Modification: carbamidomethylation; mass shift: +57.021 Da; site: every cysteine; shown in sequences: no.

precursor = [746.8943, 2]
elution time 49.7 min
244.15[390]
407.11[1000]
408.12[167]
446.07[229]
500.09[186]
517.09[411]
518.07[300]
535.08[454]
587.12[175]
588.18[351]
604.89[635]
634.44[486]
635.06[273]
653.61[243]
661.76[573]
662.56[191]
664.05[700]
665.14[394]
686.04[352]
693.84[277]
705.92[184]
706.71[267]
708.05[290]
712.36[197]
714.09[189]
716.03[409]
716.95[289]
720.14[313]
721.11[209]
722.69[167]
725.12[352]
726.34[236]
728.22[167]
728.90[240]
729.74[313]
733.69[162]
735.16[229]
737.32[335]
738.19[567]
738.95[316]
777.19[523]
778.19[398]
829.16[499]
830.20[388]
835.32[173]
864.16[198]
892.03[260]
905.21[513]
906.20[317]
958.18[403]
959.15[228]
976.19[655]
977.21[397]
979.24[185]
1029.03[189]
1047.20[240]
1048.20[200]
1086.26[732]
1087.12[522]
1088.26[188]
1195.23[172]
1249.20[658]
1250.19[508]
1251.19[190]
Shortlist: {"VAQFAAQLEQYPK": "99%"}
PTMs: none
Chemical formula: C69H105N17O20
Monoisotopic mass: 1491.7722 Da
Explained intensity: 53%
Cleavages seen: 9 of 12
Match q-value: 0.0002
Marked peaks: 244.15 -> y2 | 407.11 -> y3 | 408.12 -> y3 M+1 | 446.07 -> b4 | 500.09 -> b5-NH3 | 517.09 -> b5 | 535.08 -> y4 | 588.18 -> b6 | 661.76 -> y11^2 | 664.05 -> y5 | 665.14 -> y5 M+1 | 716.03 -> b7 | 777.19 -> y6 | 829.16 -> b8 | 905.21 -> y7 | 906.20 -> y7 M+1 | 958.18 -> b9 | 959.15 -> b9 M+1 | 976.19 -> y8 | 977.21 -> y8 M+1 | 1047.20 -> y9 | 1048.20 -> y9 M+1 | 1086.26 -> b10 | 1087.12 -> b10 M+1 | 1249.20 -> b11 | 1250.19 -> b11 M+1

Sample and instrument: The protein sample was treated with trypsin for digestion. Fragmentation by CID. MS2 resolution: low (0.5 m/z tolerance).